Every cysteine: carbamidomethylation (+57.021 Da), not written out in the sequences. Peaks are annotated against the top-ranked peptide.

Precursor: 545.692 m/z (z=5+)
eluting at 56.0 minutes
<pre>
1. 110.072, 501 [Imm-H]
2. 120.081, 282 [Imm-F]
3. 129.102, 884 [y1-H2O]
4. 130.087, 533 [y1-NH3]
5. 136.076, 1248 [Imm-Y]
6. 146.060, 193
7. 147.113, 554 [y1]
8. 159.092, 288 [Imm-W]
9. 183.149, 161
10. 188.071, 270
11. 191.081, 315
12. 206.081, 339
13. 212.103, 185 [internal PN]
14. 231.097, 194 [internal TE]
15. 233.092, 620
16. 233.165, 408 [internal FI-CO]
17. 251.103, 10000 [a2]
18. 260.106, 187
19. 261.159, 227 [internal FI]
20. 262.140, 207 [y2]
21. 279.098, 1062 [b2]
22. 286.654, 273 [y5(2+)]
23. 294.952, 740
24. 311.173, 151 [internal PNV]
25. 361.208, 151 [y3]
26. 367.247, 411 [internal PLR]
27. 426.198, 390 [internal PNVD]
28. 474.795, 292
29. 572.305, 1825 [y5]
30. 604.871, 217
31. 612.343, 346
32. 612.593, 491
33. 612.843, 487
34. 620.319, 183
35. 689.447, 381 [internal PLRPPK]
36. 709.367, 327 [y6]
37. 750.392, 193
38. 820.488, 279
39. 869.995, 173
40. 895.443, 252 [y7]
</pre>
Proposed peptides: {"DYPLRPPKMKFITEIWHPNVDK": 0.90}
Calculated mass: 2723.4258 Da
Intensity explained: 79%
Bonds covered: 7 of 21
From protein: Ubiquitin-conjugating enzyme E2 G1 (UBE2G1, P62253)
Protein's organism: Homo sapiens

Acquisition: The specimen is from Homo sapiens. Digestion: trypsin. Fragmentation technique: HCD.